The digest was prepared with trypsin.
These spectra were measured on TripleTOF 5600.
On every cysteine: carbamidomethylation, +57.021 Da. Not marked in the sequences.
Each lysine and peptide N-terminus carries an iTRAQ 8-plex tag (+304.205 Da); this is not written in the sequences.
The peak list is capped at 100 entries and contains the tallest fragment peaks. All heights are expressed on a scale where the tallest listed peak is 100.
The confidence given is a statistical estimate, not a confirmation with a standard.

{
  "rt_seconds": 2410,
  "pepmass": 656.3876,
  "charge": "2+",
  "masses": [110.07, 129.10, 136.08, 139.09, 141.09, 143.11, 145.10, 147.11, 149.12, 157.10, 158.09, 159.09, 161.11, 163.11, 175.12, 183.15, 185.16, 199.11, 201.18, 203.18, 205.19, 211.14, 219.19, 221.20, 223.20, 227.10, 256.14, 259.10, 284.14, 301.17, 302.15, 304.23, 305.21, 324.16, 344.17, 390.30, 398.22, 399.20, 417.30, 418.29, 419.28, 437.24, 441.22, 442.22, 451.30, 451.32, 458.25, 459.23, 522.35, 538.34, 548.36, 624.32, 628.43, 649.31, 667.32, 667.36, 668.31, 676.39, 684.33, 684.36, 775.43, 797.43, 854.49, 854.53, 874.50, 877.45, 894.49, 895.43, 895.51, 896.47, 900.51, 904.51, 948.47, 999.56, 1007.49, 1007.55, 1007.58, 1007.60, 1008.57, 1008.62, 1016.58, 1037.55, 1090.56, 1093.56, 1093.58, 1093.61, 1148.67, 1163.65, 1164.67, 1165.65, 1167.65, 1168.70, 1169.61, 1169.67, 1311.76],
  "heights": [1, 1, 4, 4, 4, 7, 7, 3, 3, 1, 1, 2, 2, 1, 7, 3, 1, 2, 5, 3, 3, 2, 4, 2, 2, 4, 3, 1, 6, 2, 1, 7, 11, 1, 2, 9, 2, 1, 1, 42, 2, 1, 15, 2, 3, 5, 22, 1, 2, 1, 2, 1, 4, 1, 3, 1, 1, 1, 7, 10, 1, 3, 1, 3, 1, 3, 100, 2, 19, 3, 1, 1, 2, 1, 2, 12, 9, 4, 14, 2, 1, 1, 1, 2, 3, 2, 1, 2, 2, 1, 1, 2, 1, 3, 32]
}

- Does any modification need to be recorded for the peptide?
  Nope.

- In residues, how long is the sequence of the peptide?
  The peptide has 8 residues.

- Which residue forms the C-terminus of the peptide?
  That is arginine (R).

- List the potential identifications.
  LPLPEPWR
Confidence in the match: probable

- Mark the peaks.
  158.09 -> y1-17, 159.09 -> immonium W, 175.12 -> y1, 183.15 -> internal PL-28, 199.11 -> internal PE-28, 211.14 -> internal PL, 227.10 -> internal PE, 256.14 -> internal PW-28, 284.14 -> internal PW, 324.16 -> internal PEP, 344.17 -> y2-17, 390.30 -> a1, 418.29 -> b1, 441.22 -> y3-17, 458.25 -> y3, 628.43 -> b3, 667.32 -> y5-17, 684.36 -> y5, 797.43 -> y6, 854.53 -> b5, 877.45 -> y7-17, 894.49 -> y7

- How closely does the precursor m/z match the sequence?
  Error -3.6 ppm vs. calculated m/z 656.3900.

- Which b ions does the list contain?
  b1, b3 and b5.

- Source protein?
  MYG1 exonuclease (MYG1, A0ABI7Z8Z2), residues 318 to 325.

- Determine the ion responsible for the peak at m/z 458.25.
  m/z 458.25 is y3: the last 3 residues (PWR), charge 1+.